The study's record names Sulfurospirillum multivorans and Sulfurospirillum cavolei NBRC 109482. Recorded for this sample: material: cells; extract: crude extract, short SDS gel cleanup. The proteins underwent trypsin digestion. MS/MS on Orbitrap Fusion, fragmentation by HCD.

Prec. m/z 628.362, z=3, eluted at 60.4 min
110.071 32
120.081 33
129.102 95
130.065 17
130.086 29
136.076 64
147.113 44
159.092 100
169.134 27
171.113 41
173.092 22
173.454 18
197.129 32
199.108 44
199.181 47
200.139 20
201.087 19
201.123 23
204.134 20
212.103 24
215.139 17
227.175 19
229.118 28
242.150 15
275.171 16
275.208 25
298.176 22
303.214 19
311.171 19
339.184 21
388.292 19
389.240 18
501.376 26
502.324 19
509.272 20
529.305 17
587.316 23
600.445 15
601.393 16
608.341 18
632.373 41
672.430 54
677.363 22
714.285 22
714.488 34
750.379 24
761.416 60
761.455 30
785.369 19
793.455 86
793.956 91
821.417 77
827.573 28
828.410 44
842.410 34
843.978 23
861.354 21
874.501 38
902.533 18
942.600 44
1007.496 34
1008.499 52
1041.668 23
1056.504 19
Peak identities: 147.113 is y1 +K; 275.208 is y2 +K; 388.292 is y3 +L; 501.376 is y4 +L; 600.445 is y5 +V; 714.488 is y6 +N; 827.573 is y7 +L; 942.600 is y8 +D; 1041.668 is y9 +V; 793.455 is y14(2+); 529.305 is y14(3+); 843.978 is y15(2+) +T; 197.129 is b2 +VP; 298.176 is b3 +T; 509.272 is b5 +PN; 608.341 is b6 +V; 842.410 is b8 +SM(ox); 1056.504 is b10 +VD; 129.102 is y1-H2O; 130.086 is y1-NH3; 761.455 is y14-CH4SO(2+); 677.363 is b7-H2O; 169.134 is a2; 311.171 is internal PNV; 793.956 is y14(2+) 13C
Putative IDs: {"VPTPNVSM(ox)VDLNVLLKK": "confident, 99%"}
Modifications: oxidation on M8 | Theoretical neutral mass: 1882.0598 Da | Explained intensity: 40% | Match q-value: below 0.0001 | Precursor neutral mass: 1882.064 Da | Stretches of unproven order: V1-P2, P4-N5, S7-M8
Likely co-fragmented peptide: LDENIAVILEK (2+, m/z 628.86): 229.118 is b2; 389.240 is y3; 502.324 is y4; 601.393 is y5; 672.430 is y6